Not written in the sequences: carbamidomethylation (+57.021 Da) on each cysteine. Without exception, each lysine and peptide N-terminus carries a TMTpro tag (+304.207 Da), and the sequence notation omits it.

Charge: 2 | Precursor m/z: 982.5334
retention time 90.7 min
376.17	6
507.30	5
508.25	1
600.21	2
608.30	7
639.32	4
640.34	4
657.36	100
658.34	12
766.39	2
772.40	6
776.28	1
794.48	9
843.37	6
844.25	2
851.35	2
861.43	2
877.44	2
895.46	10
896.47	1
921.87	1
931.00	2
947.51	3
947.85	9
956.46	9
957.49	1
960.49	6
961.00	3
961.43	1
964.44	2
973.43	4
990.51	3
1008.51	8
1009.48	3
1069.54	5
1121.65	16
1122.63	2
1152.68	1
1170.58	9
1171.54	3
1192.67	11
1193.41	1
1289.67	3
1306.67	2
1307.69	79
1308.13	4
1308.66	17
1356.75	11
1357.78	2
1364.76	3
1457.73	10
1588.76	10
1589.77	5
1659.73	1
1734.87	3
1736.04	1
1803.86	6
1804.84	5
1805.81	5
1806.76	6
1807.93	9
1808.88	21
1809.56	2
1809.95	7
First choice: AMTWTLLADGPAGTVR
Reliability: 99%
Other possibilities: none in contention
Calculated monoisotopic mass: 1963.0522 Da
Precursor mass error: +0.0 ppm
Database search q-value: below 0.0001
From protein: Flagellar hook-length control protein FliK (KY5_7610, A0A291QM47)
Protein positions: 38-53
Taxon: Streptomyces formicae
Peak identities: 376.17 b1; 507.30 b2; 508.25 b2 iso1; 608.30 b3; 639.32 y7-18; 657.36 y7; 658.34 y7 iso1; 766.39 a4; 772.40 y8; 794.48 b4; 843.37 y9; 844.25 y9 iso1; 877.44 b5-18; 895.46 b5; 896.47 b5 iso1; 956.46 y10; 957.49 y10 iso1; 973.43 precursor-18^2+; 990.51 b6-18; 1008.51 b6; 1009.48 b6 iso1; 1069.54 y11; 1121.65 b7; 1122.63 b7 iso1; 1152.68 y12-18; 1170.58 y12; 1171.54 y12 iso1; 1192.67 b8; 1289.67 b9-18; 1307.69 b9; 1356.75 y13; 1357.78 y13 iso1; 1364.76 b10; 1457.73 y14; 1588.76 y15; 1589.77 b13

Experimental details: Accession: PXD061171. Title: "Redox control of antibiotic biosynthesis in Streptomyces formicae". The sample derives from Streptomyces formicae. Sample conditions: material: whole-cell biomass; medium: SFM agar; time: 5 days growth. The digest was prepared with trypsin. Setup: Orbitrap Eclipse, CID. The fragment scans are low resolution (about ±0.5 m/z).